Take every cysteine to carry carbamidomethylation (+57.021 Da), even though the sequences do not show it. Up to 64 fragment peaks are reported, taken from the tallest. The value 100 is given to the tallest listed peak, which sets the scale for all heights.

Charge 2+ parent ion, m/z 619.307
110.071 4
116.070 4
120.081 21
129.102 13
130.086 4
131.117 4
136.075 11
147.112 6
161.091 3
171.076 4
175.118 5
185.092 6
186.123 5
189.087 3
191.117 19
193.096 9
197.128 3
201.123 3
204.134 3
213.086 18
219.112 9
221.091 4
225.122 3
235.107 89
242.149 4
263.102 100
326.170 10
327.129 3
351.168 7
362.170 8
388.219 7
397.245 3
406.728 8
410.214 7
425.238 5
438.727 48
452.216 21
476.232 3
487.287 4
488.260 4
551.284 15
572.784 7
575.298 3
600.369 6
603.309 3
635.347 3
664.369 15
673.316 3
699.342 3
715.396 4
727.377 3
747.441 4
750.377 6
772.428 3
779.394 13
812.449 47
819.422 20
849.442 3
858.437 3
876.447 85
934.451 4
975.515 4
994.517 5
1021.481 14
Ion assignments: 147.112 -> y1; 204.134 -> y2; 351.168 -> y3; 452.216 -> y4; 551.284 -> y5; 664.369 -> y6; 779.394 -> y7; 876.447 -> y8; 438.727 -> y8(2+); 975.515 -> y9; 488.260 -> y9(2+); 263.102 -> b2; 362.170 -> b3; 129.102 -> y1-H2O; 130.086 -> y1-NH3; 186.123 -> y2-H2O; 388.219 -> y4-CH4SO; 487.287 -> y5-CH4SO; 600.369 -> y6-CH4SO; 715.396 -> y7-CH4SO; 812.449 -> y8-CH4SO; 858.437 -> y8-H2O; 406.728 -> y8-CH4SO(2+); 235.107 -> a2; 185.092 -> internal PD-CO; 197.128 -> internal VP; 201.123 -> internal VT; 213.086 -> internal PD; 326.170 -> internal PDI; 425.238 -> internal VPDI; 120.081 -> F immonium
Assignment: DFVPDIVTM(+15.99)GK - 99%
Formula: C55H88N12O18S; Theoretical neutral mass: 1236.6060 Da; Explained intensity: 76%; Precursor neutral mass: 1236.599 Da; Order taken from the database: D1-F2

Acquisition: Sample: Homo sapiens. The fragmentation method was HCD.